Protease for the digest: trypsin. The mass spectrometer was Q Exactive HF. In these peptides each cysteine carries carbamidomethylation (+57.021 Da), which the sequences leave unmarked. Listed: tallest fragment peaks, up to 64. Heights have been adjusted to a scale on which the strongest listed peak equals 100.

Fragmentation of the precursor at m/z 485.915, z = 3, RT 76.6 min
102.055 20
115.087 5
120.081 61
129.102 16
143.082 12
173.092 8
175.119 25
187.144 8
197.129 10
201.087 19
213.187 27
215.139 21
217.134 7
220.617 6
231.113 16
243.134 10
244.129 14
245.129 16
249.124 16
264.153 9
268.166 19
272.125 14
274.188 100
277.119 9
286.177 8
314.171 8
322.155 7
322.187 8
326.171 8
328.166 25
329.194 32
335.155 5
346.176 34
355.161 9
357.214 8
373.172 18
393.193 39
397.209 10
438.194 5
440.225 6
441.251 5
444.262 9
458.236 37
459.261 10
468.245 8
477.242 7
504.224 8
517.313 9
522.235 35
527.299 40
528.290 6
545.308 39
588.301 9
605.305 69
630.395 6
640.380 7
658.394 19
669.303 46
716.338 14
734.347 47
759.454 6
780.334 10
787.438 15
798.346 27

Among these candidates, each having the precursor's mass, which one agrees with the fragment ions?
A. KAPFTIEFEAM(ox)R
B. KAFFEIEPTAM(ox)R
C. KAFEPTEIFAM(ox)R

A.

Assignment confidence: 99%
Ion assignments: 175.119 y1; 322.155 y2; 393.193 y3; 522.235 y4; 669.303 y5; 335.155 y5 2+; 798.346 y6; 444.262 b4; 545.308 b5; 658.394 b6; 787.438 b7; 329.194 y3-CH4SO; 458.236 y4-CH4SO; 504.224 y4-H2O; 605.305 y5-CH4SO; 734.347 y6-CH4SO; 780.334 y6-H2O; 527.299 b5-H2O; 264.153 b5-H2O 2+; 640.380 b6-H2O; 517.313 a5; 630.395 a6; 328.166 int PFT-H2O; 346.176 int PFT; 459.261 int PFTI; 588.301 int PFTIE; 102.055 immonium E; 120.081 immonium F